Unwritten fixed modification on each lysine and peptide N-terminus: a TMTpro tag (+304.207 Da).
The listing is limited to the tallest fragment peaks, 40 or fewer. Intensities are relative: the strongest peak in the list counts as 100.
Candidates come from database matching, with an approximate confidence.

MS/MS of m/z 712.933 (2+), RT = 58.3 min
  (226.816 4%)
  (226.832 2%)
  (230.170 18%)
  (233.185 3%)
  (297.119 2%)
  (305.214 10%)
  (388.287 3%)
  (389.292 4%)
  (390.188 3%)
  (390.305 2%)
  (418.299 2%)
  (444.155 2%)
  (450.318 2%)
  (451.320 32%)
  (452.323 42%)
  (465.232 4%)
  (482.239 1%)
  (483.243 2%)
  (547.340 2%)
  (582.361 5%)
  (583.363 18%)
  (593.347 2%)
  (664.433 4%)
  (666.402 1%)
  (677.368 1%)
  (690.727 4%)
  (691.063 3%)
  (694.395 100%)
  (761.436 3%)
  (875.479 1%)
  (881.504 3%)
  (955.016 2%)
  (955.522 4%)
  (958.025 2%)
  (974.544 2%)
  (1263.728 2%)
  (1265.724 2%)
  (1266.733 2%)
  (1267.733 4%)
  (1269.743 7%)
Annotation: 451.32 (y_1), 305.21 (intact tag), 664.43 (y_4), 761.44 (b_4), 547.34 (b_2), 418.30 (b_1), 974.54 (b_7), 390.31 (a_1), 875.48 (b_6)
Interpretation: LEVDGGVK
Confidence: 98%
Modifications: only the fixed ones | Formula: C51[13C]14H111N11[15N]4O19 | Calculated mass: 1423.8532 Da | Intensity explained: 19% | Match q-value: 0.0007 | Precursor neutral mass: 1423.851 Da

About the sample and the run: enzyme=trypsin. For these measurements the instrument was Orbitrap Fusion Lumos.